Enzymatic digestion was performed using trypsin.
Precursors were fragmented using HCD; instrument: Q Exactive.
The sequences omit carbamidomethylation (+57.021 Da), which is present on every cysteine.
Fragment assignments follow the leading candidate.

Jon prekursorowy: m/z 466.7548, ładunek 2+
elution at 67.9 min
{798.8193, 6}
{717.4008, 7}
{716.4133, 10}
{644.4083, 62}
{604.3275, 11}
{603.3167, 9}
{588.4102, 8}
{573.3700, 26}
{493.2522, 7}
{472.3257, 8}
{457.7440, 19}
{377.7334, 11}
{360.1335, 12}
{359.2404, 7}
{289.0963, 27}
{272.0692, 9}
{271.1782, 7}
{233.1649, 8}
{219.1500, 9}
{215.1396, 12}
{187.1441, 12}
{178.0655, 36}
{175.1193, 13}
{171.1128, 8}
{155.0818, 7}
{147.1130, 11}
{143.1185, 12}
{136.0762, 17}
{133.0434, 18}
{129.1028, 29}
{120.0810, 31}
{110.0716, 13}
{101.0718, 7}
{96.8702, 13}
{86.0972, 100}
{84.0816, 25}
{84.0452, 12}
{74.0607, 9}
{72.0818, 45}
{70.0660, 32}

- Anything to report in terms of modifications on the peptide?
  Nope.

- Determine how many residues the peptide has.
  The peptide is 8 residues long.

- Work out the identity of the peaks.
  {"74.0607": "immonium T", "84.0452": "immonium Q-NH3", "86.0972": "immonium L/I", "101.0718": "immonium Q", "133.0434": "a1", "175.1193": "y1", "187.1441": "TL-CO internal", "215.1396": "TL internal", "271.1782": "y2-NH3", "272.0692": "b2-NH3", "289.0963": "b2", "359.2404": "y3", "360.1335": "b3", "377.7334": "y7-H2O^2+", "457.7440": "prec-H2O^2+", "472.3257": "y4", "573.3700": "y5", "644.4083": "y6"}

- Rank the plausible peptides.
  CQATLALR
Confidence in the match: 0.99

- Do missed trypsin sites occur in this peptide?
  None present.

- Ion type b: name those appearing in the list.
  b2 and b3.

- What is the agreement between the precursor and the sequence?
  The m/z calculates to 466.7527, so the error is +4.4 ppm.

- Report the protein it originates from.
  Vacuolar protein 8 (VAC8, P39968), residues 269 to 276.